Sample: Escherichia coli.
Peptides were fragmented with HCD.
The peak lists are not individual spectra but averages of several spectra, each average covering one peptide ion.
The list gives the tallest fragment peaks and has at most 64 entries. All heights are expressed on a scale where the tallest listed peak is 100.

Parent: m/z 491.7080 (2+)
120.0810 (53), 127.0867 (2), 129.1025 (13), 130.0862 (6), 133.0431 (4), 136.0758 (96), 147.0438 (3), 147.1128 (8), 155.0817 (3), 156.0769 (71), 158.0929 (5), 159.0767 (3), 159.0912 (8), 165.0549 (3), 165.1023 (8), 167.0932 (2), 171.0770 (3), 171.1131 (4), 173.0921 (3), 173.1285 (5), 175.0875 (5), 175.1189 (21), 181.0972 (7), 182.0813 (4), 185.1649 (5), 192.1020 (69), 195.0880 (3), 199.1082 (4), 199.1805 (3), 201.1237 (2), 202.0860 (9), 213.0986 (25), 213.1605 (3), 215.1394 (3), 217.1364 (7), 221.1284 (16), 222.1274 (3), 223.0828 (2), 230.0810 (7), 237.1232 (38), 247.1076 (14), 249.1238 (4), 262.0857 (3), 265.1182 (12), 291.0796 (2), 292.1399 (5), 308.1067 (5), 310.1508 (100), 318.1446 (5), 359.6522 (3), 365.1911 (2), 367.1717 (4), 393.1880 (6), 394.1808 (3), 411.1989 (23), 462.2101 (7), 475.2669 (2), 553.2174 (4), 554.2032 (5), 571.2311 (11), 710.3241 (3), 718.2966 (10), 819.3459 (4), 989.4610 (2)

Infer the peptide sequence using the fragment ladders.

For precursor m/z 491.7080 and charge 2+: neutral mass 981.401 Da.

Starting from water plus a proton (19.018), the y series reads from the C-terminus:
y1 156.0769: +137.0591 = H
y2 213.0986: +57.0217 = G
y3 310.1508: +97.0522 = P
y4 411.1989: +101.0481 = T
y(n) 571.2311: +160.0322 = tentatively C + G, order unknown
y(n) 718.2966: +147.0655 = F
y(n) 819.3459: +101.0493 = T
From the end of the y ladder to the whole peptide (MH+): 163.06 = Y

These steps get as far as YTF(160.0322 Da)TPGH, leaving the gaps open.

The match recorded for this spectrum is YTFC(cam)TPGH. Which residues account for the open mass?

- C(cam): calculated 160.031, observed 160.0322
The whole peptide comes to 981.401 Da, against 981.401 measured.

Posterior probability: 99%
Peak labels:
- imm. F, 120.0810
- PG-CO internal, 127.0867
- imm. C(cam), 133.0431
- imm. Y, 136.0758
- PG internal, 155.0817
- y1, 156.0769
- TP-CO internal, 171.1131
- TP-H2O internal, 181.0972
- y2-H2O, 195.0880
- TP internal, 199.1082
- y2, 213.0986
- TF-CO internal, 221.1284
- TF-CO internal isotope, 222.1274
- a2, 237.1232
- b2-H2O, 247.1076
- TF internal, 249.1238
- C(cam)T internal, 262.0857
- b2, 265.1182
- y3-H2O, 292.1399
- FC(cam) internal, 308.1067
- y3, 310.1508
- y6++, 359.6522
- y4-H2O, 393.1880
- b3-H2O, 394.1808
- y4, 411.1989
- y5-H2O, 553.2174
- b4-H2O, 554.2032
- y5, 571.2311
- y6, 718.2966
- y7, 819.3459